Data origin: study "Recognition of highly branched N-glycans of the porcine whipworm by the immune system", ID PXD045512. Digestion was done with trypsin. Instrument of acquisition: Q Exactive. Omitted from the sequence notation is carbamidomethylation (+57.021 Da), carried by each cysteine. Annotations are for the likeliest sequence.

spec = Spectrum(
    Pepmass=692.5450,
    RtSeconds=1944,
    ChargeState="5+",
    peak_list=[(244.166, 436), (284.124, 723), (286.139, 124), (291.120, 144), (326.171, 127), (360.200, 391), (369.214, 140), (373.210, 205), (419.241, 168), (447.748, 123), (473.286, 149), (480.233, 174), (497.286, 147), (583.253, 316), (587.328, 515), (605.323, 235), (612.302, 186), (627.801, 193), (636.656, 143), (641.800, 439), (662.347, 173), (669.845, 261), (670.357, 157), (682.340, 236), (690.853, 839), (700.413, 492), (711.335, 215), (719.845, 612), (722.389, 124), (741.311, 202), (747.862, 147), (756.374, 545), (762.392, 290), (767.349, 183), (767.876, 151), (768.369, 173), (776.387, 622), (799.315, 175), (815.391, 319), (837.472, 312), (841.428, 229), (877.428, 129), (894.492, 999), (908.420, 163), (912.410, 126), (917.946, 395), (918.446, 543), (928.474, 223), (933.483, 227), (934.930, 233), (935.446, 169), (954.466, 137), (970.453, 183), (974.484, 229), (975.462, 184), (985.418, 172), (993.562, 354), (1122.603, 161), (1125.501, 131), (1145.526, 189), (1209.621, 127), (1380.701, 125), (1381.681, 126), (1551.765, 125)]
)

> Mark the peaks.
* 360.20 = y4
* 473.29 = y5 +I
* 587.33 = y6 +N
* 700.41 = y7 +L
* 837.47 = y8 +H
* 419.24 = y8(2+)
* 894.49 = y9 +G
* 447.75 = y9(2+)
* 993.56 = y10 +V
* 497.29 = y10(2+)
* 1122.60 = y11 +E
* 605.32 = y12(2+) +S
* 662.35 = y13(2+) +N
* 1380.70 = y14 +G
* 690.85 = y14(2+)
* 756.37 = y15(2+) +M
* 841.43 = y17(2+) +GL
* 954.47 = y19(2+) +PE
* 636.66 = y19(3+)
* 1145.53 = b11
* 641.80 = b12(2+) +H
* 719.85 = b14(2+) +VG
* 480.23 = b14(3+)
* 1551.77 = b15 +L
* 776.39 = b15(2+)
* 917.95 = b18(2+) +PEG
* 612.30 = b18(3+)
* 974.48 = b19(2+) +L
* 747.86 = y15-NH3(2+)
* 291.12 = b3-H2O
* 711.34 = b14-NH3(2+)
* 767.88 = b15-NH3(2+)
* 284.12 = internal PEG
* 286.14 = internal EVG
* 918.45 = b18(2+) M+1

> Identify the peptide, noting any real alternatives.
GNHSELEAHGLHVGLPEGLMGNSEVGHLNIGAGR
Match probability: 0.99